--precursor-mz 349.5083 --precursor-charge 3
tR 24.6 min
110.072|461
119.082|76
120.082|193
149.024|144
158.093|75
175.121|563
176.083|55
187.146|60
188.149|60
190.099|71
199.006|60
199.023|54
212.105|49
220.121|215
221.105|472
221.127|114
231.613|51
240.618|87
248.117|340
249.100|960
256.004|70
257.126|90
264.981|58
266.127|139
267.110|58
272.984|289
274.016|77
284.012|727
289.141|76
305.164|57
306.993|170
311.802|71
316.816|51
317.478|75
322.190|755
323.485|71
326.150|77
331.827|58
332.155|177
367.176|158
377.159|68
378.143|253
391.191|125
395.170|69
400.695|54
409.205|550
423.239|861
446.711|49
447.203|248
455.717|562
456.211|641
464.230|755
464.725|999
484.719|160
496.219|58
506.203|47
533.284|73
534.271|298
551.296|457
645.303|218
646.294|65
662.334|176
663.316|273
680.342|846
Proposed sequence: TQHEQTFR
Match confidence: 0.99
Other candidates: none found
Modifications: none
Chemical formula: C44H67N15O15
Precursor error: +8.5 ppm
Bonds covered: 6 of 7
Protein match: N-acetylglucosamine-1-phosphotransferase subunit gamma (GNPTG, Q9UJJ9)
Residues: 90-97
Order not shown by the fragments: T1-Q2
Fragment annotation:
ion	m/z
imm H	110.07
imm F	120.08
y1-NH3	158.09
y1	175.12
b2-H2O	212.11
int. HE-H2O	249.10
int. QH	266.13
int. HE	267.11
y2-NH3	305.16
y2	322.19
b3	367.18
int. QHE-H2O	377.16
int. QHE	395.17
y6-NH3++	400.70
y6++	409.21
y3	423.24
y7-H2O++	464.23
y7-NH3++	464.73
b4	496.22
y4-H2O	533.28
y4-NH3	534.27
y4	551.30
y5-H2O	662.33
y5-NH3	663.32
y5	680.34

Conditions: The sample analysed here came from Homo sapiens. These are HCD spectra.